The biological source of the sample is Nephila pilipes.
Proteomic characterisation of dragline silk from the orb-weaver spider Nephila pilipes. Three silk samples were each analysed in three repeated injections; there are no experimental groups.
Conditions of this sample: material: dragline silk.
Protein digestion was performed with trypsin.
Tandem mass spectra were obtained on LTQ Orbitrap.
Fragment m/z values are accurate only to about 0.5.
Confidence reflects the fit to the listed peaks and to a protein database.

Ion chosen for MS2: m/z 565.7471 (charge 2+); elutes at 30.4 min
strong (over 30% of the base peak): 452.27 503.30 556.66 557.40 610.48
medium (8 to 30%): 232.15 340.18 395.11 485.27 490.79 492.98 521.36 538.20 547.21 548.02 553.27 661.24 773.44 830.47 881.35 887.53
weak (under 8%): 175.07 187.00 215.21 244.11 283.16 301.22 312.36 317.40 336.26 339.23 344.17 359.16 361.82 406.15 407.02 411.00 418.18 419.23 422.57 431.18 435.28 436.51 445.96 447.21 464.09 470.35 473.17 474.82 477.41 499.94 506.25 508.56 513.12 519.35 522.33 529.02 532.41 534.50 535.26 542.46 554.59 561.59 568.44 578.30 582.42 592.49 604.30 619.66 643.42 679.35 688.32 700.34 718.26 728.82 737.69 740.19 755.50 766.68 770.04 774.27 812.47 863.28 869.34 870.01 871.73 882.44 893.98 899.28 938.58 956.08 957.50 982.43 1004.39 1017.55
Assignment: GGEGGYGTGYGR
Match confidence: high
Mods: none | Formula: C47H67N15O18 | Mass error: +0.7 ppm | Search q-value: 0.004 | From protein: Major ampullate spidroin 3B variant 1 (MaSp3B1, A0A8X6QY90) | Position in protein: 649-660 | Protein's organism: Nephila pilipes | Precursor neutral mass: 1129.480 Da | Cleavage: one end was not made by the enzyme
Peak annotations: y2 +GR at 232.15; y3 +Y at 395.11; y4 +G at 452.27; y5 +T at 553.27; y6 +G at 610.48; y7 +Y at 773.44; y8 +G at 830.47; y9 +G at 887.53; b3 +GGE at 244.11; b4 +G at 301.22; b6 +GY at 521.36; b8 +GT at 679.35; b10 +GY at 899.28; y5-H2O at 535.26; y6-H2O at 592.49; b4-H2O at 283.16; b5-H2O at 340.18; b6-H2O at 503.30; b8-H2O at 661.24; b9-H2O at 718.26; b10-H2O at 881.35; b11-H2O at 938.58; precursor-H2O^2 at 556.66; b6+i at 522.33; y7+i at 774.27; b10-H2O+i at 882.44